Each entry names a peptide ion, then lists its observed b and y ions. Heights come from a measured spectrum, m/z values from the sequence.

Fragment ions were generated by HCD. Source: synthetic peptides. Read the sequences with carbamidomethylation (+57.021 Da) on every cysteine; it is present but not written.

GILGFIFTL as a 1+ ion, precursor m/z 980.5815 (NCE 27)
171.113	2	b2
233.150	9	y2
284.197	7	b3
341.218	12	b4
380.218	11	y3
488.287	100	b5
493.302	7	y4
601.371	58	b6
640.370	4	y5
697.392	3	y6
748.439	26	b7
810.476	10	y7
849.487	25	b8

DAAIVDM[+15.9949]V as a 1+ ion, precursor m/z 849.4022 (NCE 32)
187.071	18	b2
258.108	100	b3
265.122	23	y2
371.193	46	b4
380.149	19	y3
470.261	5	b5
479.217	9	y4
585.288	4	b6
592.301	3	y5

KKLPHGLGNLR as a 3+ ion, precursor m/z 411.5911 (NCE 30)
129.102	74	b2^2+
175.119	23	y1
257.197	3	b2
286.679	1	y5^2+
288.203	6	y2
302.700	14	b5^2+
331.211	7	b6^2+
370.281	4	b3
383.720	62	y7^2+
387.753	4	b7^2+
402.246	5	y3
432.246	87	y8^2+
459.267	54	y4
473.285	2	b9^2+
488.788	38	y9^2+
552.835	68	y10^2+
572.352	25	y5
629.373	100	y6
766.432	11	y7
863.485	24	y8

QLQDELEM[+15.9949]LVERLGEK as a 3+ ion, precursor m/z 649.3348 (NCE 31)
147.113	11	y1
242.150	20	b2
276.155	2	y2
301.685	2	y5^2+
333.177	7	y3
366.206	4	y6^2+
370.208	2	b3
415.740	7	y7^2+
446.261	4	y4
472.282	6	y8^2+
545.800	18	y9^2+
602.362	8	y5
610.321	35	y10^2+
614.278	1	b5
666.863	40	y11^2+
731.405	48	y6
788.898	100	y13^2+
830.473	17	y7
835.925	9	b14^2+
852.927	59	y14^2+
900.446	2	b15^2+
909.469	11	y15^2+
943.557	12	y8
1090.593	6	y9
1219.635	2	y10

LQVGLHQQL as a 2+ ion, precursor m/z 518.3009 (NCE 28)
132.102	18	y1
242.150	83	b2
260.160	2	y2
341.218	7	b3
388.724	2	b7^2+
397.730	2	y7^2+
398.240	3	b4
452.754	15	b8^2+
461.759	6	y8^2+
525.278	16	y4
638.362	3	y5
648.383	3	b6
695.383	41	y6
776.441	9	b7
794.452	100	y7
922.510	6	y8

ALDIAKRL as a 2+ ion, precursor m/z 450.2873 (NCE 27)
185.128	31	b2
288.203	5	y2
300.155	38	b3
300.713	9	y5^2+
358.227	57	y6^2+
384.740	6	b7^2+
413.239	4	b4
414.769	39	y7^2+
416.298	14	y3
484.277	3	b5
487.335	53	y4
600.419	31	y5
715.446	100	y6
828.530	2	y7

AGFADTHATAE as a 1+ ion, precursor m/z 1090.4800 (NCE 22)
528.241	33	y5
563.246	2	b6
629.289	28	y6
700.305	48	b7
744.316	9	y7
771.342	100	b8
815.353	5	y8
872.390	64	b9
943.427	79	b10
962.421	4	y9
1019.443	2	y10

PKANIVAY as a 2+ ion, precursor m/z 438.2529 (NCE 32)
182.081	100	y1
226.155	11	b2
253.118	41	y2
262.663	2	b5^2+
297.192	7	b3
411.235	9	b4
524.319	24	b5
623.388	16	b6
694.425	8	b7